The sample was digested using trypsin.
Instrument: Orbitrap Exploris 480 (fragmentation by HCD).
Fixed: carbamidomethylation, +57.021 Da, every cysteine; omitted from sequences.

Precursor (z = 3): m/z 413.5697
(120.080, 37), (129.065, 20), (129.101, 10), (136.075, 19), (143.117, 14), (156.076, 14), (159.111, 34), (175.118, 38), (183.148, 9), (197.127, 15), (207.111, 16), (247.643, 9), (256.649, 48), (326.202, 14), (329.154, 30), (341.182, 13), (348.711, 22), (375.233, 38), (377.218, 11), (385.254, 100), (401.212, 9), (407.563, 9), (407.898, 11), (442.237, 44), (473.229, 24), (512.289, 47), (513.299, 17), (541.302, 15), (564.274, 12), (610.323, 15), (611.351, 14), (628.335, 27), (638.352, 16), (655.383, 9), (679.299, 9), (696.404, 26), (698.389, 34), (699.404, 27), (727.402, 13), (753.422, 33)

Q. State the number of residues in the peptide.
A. 11 residues in total.

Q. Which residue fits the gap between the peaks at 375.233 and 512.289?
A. That is a gap of 137.056, so it matches histidine (H) (residue mass 137.059).

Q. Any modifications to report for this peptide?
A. No modification to report.

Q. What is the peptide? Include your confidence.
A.
* RGDIVSVHSLR - almost certain, 99%

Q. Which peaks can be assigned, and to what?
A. 156.076 is b3-H2O++, 175.118 is y1, 247.643 is y4-H2O++, 256.649 is y4++, 329.154 is b3, 341.182 is y6-NH3++, 375.233 is y3, 407.563 is precursor-H2O+++, 407.898 is precursor-H2O+++ M+1, 442.237 is b4, 512.289 is y4, 541.302 is b5, 610.323 is b6-H2O, 611.351 is y5, 628.335 is b6, 698.389 is y6, 699.404 is a7, 727.402 is b7

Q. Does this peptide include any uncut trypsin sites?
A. 1 left uncut: after R1.

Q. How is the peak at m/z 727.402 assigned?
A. The peak at m/z 727.402 is the ion b7, which here means the first 7 residues (RGDIVSV), charge 1+.